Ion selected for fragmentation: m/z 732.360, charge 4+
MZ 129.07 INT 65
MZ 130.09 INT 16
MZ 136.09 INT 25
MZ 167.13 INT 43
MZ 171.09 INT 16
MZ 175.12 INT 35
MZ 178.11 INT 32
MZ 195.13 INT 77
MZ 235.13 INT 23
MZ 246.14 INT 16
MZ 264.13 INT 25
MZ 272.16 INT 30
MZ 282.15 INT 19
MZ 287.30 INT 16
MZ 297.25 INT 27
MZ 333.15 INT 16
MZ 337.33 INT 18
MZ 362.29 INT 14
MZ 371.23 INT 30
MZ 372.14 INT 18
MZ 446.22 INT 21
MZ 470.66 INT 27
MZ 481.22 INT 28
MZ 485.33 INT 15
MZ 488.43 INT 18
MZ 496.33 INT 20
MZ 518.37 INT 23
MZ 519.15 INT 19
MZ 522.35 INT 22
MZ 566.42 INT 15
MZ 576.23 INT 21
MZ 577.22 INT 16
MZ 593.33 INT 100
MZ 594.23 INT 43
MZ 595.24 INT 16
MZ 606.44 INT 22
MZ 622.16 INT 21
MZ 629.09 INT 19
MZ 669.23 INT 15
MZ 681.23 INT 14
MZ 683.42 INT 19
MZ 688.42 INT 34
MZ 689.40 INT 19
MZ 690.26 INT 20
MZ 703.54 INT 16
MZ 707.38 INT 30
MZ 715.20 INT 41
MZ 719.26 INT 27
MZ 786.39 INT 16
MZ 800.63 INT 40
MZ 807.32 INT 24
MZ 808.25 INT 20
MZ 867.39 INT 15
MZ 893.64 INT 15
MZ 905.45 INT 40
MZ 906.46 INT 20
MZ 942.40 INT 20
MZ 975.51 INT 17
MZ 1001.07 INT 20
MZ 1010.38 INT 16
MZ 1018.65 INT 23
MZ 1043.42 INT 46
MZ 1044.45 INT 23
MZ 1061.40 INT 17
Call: GHSAQIAKPVRPGHYPASS[+79.9663]PTNPYGTR
P(correct): 80%
Close rivals: GHSAQIAKPVRPGHYPAS[+79.9663]SPTNPYGTR 20%
Positional isomers that this scan does not fully resolve.
From protein: Kinesin heavy chain isoform 5A (Kif5a, P33175)
Taxon: Mus musculus
Peak identities (best match):
m/z 593.33: y(5)
m/z 195.13: b(2)
m/z 167.13: a(2)
m/z 800.63: b(15)++
m/z 905.45: y(8)
m/z 175.12: y(1)
m/z 707.38: y(6)
m/z 481.22: b(5)
m/z 136.09: imm(Y)
m/z 264.13: b(3)-H2O
m/z 622.16: b(12)++
m/z 576.23: b(6)-H2O or y(5)-NH3
m/z 906.46: y(8) M+1
m/z 496.33: y(4)
m/z 282.15: b(3)
m/z 333.15: y(3)

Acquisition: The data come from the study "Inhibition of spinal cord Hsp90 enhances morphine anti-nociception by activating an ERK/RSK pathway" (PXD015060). The biological material was derived from Mus musculus. Sample details: material: spinal cord lysate; extract: SDS-PAGE gel slice, in-gel trypsin digest. Mass spectrometer used: Orbitrap Fusion Lumos. Fragments were measured at unit resolution, so match them within 0.5 m/z.